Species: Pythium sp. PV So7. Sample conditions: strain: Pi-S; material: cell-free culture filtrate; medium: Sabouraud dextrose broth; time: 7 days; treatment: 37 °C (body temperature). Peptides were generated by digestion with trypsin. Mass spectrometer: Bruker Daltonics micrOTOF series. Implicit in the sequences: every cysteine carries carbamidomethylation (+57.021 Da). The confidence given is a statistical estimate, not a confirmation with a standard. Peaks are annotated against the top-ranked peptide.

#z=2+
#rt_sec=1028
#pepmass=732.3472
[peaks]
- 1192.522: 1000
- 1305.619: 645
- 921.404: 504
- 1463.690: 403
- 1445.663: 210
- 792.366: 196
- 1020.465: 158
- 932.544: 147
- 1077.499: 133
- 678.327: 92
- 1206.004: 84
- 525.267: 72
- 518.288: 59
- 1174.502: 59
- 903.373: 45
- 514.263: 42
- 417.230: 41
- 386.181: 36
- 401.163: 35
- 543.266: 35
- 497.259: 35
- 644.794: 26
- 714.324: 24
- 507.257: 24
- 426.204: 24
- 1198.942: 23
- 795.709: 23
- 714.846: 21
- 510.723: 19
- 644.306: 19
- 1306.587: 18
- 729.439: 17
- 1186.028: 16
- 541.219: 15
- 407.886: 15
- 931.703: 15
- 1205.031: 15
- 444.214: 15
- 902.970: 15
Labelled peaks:
y4: 518.288
y5: 678.327
y6: 792.366
y7: 921.404
y8: 1020.465
y9: 1077.499
y10: 1192.522
y11: 1305.619
b5: 444.214
y10-H2O: 1174.502
y11-H2O 2+: 644.306
y11-NH3 2+: 644.794
b5-H2O: 426.204
b6-H2O: 525.267
int. N(deam)GVE: 401.163
Assignment: GTIN(deam)GVENCTLER
Confidence: 0.99
Mass error: +5.2 ppm
Explained intensity: 69%
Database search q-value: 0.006
Precursor neutral mass: 1462.680 Da